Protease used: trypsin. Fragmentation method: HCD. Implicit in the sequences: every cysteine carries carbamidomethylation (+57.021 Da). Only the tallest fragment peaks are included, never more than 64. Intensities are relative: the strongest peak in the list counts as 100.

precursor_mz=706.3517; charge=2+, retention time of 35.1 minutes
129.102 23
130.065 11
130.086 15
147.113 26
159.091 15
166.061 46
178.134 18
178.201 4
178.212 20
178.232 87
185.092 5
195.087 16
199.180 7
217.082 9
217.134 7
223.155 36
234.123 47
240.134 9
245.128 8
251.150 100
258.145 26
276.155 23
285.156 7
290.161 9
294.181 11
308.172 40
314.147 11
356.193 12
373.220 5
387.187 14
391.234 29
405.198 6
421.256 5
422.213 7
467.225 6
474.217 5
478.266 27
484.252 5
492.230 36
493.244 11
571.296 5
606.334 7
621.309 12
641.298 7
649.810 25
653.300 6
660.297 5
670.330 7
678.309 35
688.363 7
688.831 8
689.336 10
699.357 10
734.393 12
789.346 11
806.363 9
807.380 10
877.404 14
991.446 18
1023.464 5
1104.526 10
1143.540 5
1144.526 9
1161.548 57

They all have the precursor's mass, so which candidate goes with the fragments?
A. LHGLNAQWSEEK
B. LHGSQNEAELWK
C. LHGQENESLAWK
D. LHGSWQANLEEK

A = LHGLNAQWSEEK.

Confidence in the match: secure, 99%
Peak annotations:
  129.10 y1-H2O
  130.09 y1-NH3
  147.11 y1
  159.09 immonium W
  195.09 HG internal
  217.08 SE internal
  223.16 a2
  251.15 b2
  258.15 y2-H2O
  276.16 y2
  285.16 GLN internal
  290.16 b3-H2O
  308.17 b3
  314.15 NAQ internal
  356.19 GLNA internal
  387.19 y3-H2O
  405.20 y3
  421.26 b4
  422.21 HGLN internal
  474.22 y4-H2O
  492.23 y4
  606.33 b6
  641.30 y11-NH3++
  649.81 y11++
  660.30 y5-H2O
  678.31 y5
  734.39 b7
  789.35 y6-NH3
  806.36 y6
  877.40 y7
  991.45 y8
  1104.53 y9
  1143.54 y10-H2O
  1144.53 y10-NH3
  1161.55 y10